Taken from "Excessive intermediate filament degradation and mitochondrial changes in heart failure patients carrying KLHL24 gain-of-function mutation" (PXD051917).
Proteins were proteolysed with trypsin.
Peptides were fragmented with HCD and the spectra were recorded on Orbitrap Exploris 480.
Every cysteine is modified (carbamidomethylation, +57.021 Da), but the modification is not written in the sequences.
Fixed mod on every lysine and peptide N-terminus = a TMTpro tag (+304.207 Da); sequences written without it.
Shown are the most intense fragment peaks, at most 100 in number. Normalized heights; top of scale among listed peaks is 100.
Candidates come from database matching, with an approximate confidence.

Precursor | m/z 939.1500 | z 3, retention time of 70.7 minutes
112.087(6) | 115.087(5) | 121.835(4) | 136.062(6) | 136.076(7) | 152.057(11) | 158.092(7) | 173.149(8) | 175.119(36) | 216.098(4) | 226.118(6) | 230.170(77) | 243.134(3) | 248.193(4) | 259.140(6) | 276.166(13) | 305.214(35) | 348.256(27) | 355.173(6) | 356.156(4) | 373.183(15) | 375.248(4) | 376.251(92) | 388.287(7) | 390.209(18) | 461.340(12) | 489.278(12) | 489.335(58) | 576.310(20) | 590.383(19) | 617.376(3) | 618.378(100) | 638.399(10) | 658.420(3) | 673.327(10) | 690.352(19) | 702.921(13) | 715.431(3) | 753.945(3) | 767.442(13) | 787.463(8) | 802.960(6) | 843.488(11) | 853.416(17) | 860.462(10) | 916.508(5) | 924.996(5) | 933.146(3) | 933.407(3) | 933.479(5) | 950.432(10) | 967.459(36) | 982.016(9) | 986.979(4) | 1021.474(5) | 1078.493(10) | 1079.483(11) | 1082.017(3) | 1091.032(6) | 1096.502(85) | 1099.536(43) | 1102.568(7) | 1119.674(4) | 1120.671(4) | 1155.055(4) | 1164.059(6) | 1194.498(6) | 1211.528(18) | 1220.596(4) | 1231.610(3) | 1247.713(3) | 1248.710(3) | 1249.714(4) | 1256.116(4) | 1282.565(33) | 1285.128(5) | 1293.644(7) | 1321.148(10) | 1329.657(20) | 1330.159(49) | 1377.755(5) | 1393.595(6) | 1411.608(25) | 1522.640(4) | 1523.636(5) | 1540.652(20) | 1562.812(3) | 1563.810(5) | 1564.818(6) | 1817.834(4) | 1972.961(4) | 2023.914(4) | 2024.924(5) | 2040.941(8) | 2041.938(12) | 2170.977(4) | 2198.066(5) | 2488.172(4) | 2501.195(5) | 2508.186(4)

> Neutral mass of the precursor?
2814.428 Da [(m/z − 1.00728) × 3].

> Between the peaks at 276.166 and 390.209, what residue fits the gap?
They sit 114.043 apart, and that matches asparagine (N) (residue mass 114.043).

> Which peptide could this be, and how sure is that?
AIEPQKEEADENYNSVNTR, almost certain

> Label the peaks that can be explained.
y1 (175.12); y2 (276.17); y3 (390.21); y4 (489.28); y5 (576.31); y6 (690.35); y7 (853.42); y8 (967.46); y9 (1096.50); y10 (1211.53); y11 (1282.57); y12 (1411.61); y13 (1540.65); y14 (1972.96); y14 2+ (986.98); y16 (2198.07); y16 2+ (1099.54); y17 2+ (1164.06); y18 2+ (1220.60); b1 (376.25); b2 (489.34); b3 (618.38); b4 (715.43); b5 (843.49); b6 2+ (638.40); b7 2+ (702.92); b8 2+ (767.44); b9 2+ (802.96); b11 2+ (925.00); b12 2+ (982.02); y1-NH3 (158.09); y2-NH3 (259.14); y3-NH3 (373.18); y6-NH3 (673.33); y8-NH3 (950.43); y9-H2O (1078.49); y9-NH3 (1079.48); y10-NH3 (1194.50); y12-H2O (1393.60); y13-H2O (1522.64); y13-NH3 (1523.64); y16-NH3 2+ (1091.03); y17-H2O 2+ (1155.06); a1 (348.26); a2 (461.34); a3 (590.38); p-H2O 3+ (933.15); p-NH3 3+ (933.48); internal NT (216.10); internal PQ (226.12); internal IE (243.13); internal PQK (658.42); internal EPQK (787.46); internal PQKEE (916.51); R-NH3 immonium (112.09); Y immonium (136.08); intact tag (305.21)

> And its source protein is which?
Syntaxin-4 (STX4, Q12846), residues 103 to 121.